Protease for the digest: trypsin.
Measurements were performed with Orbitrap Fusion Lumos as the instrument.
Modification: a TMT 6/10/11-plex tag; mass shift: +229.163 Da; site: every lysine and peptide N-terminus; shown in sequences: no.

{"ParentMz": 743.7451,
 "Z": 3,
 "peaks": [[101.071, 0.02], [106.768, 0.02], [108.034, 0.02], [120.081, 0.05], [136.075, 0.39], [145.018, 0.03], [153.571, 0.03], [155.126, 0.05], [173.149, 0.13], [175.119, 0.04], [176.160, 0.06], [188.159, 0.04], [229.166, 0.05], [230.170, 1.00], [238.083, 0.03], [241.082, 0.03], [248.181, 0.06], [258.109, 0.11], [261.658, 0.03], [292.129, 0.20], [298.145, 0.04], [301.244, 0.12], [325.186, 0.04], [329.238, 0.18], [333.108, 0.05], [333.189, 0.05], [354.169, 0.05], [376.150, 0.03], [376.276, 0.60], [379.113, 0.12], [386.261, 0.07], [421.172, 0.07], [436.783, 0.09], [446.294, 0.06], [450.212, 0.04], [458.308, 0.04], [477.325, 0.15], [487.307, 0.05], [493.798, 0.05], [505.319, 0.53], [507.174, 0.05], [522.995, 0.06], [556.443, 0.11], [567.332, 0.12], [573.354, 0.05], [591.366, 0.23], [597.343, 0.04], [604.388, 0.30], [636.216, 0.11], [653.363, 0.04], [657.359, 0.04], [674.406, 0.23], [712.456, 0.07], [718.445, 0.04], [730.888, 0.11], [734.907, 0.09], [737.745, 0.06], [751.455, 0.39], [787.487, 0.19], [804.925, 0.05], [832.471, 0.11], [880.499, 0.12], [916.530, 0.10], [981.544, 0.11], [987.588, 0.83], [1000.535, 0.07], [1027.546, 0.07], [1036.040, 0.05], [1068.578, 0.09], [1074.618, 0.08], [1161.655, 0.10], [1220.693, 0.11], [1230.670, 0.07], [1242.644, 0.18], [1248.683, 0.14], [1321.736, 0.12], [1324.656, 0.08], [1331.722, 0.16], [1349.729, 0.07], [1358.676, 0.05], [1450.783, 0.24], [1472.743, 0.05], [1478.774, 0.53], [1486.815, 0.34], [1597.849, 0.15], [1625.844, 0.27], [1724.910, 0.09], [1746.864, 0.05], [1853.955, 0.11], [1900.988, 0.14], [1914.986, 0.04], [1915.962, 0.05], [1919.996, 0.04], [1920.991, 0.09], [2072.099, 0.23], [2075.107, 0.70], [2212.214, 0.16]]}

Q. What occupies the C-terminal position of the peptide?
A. K = lysine.

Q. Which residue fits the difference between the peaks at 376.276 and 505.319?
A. Subtraction gives 129.043, which matches the residue mass of glutamate (E) (129.043).

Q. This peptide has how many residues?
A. It has 14 residues.

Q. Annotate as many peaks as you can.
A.
230.17 tag ion
987.59 b5
376.28 y1
505.32 y2
1478.77 b10
751.46 y4
604.39 y3
1625.84 b11
1450.78 a10
1242.64 y9
329.24 b1
1331.72 b9-H2O
1597.85 a11
1248.68 b8
1900.99 y13
301.24 a1
880.50 y5
1321.74 a9
1220.69 a8
1853.96 b13
730.89 b10-H2O 2+
981.54 y6
1161.66 b7
436.78 b4 2+
1724.91 b12
1068.58 y7
1074.62 b6
1349.73 b9
386.26 b2
1230.67 b8-H2O
737.75 prec-H2O 3+
487.31 y2-H2O
120.08 Imm-F

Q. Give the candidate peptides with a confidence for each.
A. VGKEDSSSTEFVEK
Est. probability: 0.99
Other candidates: none